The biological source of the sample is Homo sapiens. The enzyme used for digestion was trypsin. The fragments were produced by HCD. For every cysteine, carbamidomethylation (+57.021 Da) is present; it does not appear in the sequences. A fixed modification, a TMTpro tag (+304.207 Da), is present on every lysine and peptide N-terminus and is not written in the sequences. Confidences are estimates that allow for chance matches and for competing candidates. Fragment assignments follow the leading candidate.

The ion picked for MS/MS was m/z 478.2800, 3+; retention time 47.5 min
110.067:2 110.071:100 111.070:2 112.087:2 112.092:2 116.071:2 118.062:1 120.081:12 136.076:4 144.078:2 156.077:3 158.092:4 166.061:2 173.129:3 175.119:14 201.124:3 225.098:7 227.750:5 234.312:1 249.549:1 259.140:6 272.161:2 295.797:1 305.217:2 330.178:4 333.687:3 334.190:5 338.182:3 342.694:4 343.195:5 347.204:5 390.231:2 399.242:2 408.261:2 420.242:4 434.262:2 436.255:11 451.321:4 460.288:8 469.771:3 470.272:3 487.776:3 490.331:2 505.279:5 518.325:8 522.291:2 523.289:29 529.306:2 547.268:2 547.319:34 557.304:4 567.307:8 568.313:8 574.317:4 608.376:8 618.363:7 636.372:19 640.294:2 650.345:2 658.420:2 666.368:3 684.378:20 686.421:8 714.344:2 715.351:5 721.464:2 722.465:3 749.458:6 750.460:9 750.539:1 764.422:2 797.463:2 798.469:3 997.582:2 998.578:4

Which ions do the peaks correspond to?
{"immonium H": 110.071, "immonium R-17": 112.087, "y1-17": 158.092, "internal SL-28": 173.129, "y1": 175.119, "internal SL": 201.124, "internal HS": 225.098, "y2-17": 259.140, "internal SIA": 272.161, "intact tag": 305.217, "y3-17": 330.178, "y6-18^2": 333.687, "internal IHS": 338.182, "y6^2": 342.694, "y3": 347.204, "y7-18^2": 390.231, "a1": 408.261, "b1": 436.255, "y4": 460.288, "b2-18": 505.279, "b2": 523.289, "y5-18": 529.306, "y5": 547.319, "a3": 608.376, "b3-18": 618.363, "b3": 636.372, "y6-18": 666.368, "y6": 684.378, "a4": 721.464, "b4": 749.458, "y7": 797.463, "y9": 997.582}

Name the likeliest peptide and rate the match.
MSLIHSIATR (almost certain, 99%)

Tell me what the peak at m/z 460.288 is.
Assignment for m/z 460.288: y4, i.e. the last 4 residues (IATR), charge 1+.

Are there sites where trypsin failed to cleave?
None were missed.

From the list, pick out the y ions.
y1, y3, y4, y5, y6, y7 and y9.